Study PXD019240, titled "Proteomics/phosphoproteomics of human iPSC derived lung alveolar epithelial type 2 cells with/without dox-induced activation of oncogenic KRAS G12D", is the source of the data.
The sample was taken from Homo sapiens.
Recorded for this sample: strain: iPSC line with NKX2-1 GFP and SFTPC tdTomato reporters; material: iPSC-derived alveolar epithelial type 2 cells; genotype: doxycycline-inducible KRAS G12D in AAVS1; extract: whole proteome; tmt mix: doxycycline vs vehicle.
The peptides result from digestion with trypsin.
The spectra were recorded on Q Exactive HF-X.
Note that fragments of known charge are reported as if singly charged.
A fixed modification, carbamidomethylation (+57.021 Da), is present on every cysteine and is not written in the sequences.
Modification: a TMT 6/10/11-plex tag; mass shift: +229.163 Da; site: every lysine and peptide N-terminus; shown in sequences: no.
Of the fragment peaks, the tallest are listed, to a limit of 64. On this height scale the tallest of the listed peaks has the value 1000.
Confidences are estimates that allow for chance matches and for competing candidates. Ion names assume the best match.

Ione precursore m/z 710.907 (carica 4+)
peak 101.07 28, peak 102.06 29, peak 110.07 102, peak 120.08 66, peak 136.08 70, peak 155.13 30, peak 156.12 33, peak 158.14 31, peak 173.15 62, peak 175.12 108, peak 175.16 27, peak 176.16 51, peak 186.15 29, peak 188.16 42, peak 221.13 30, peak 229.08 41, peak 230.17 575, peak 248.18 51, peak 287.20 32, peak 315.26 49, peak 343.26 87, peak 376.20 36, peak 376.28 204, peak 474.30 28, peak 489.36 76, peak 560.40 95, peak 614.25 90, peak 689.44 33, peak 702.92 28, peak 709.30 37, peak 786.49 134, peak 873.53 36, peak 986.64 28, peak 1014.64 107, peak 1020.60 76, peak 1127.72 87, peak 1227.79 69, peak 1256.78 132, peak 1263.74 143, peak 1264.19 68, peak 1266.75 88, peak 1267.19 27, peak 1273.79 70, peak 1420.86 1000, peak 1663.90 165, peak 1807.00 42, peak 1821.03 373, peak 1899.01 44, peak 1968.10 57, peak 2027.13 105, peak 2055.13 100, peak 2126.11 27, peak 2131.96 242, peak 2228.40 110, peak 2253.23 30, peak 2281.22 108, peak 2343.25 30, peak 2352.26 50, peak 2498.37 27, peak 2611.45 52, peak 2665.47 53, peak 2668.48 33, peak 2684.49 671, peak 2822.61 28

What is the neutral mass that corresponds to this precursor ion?
2839.599 Da, i.e. (m/z − 1.00728) × 4.

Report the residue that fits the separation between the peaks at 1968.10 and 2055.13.
The step is 87.03; serine (S) has residue mass 87.03 and matches it.

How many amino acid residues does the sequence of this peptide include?
16 residues.

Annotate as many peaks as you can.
[(376.28, "y1"), (489.36, "y2"), (560.40, "y3"), (689.44, "y4"), (786.49, "y5"), (873.53, "y6"), (1020.60, "y7"), (2498.37, "y15"), (343.26, "b1"), (474.30, "b2"), (1821.03, "b9"), (1968.10, "b10"), (2055.13, "b11"), (2281.22, "b13"), (2352.26, "b14"), (315.26, "a1"), (2027.13, "a11"), (2253.23, "a13"), (102.06, "E immonium"), (120.08, "F immonium"), (230.17, "intact tag")]

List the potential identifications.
{"LMEVCKEKDFSPEALK": "confident, 99%"}

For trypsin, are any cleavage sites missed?
2 skipped, after K6 and K8.

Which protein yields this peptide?
Eukaryotic translation initiation factor 3 subunit H (EIF3H, O15372), residues 173 to 188.